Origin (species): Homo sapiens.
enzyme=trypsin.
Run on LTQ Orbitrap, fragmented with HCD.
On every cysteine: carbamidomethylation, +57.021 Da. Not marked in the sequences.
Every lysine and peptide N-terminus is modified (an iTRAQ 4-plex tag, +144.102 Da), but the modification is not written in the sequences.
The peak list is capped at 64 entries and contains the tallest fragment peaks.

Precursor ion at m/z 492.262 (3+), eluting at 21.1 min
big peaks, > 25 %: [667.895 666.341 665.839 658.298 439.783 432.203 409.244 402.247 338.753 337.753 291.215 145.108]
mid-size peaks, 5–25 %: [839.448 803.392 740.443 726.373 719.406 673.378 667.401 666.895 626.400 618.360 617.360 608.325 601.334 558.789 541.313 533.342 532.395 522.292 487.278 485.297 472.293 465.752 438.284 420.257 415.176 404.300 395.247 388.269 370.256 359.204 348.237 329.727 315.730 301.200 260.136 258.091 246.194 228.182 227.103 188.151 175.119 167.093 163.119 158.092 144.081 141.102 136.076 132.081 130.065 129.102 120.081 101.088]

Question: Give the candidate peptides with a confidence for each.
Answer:
1. DVWKPEPCR 99%

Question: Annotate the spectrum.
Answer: intact tag (145.108); y1-NH3 (158.092); y1 (175.119); b1 (260.136); b2 (359.204); b4^2+ (409.244); y3-NH3 (415.176); y3 (432.203); y6^2+ (465.752); b6^2+ (522.292); y7^2+ (558.789); y8^2+ (608.325); y5 (658.298)

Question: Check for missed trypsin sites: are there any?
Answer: Zero.

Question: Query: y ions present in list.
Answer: y1, y3, y5, y6, y7 and y8.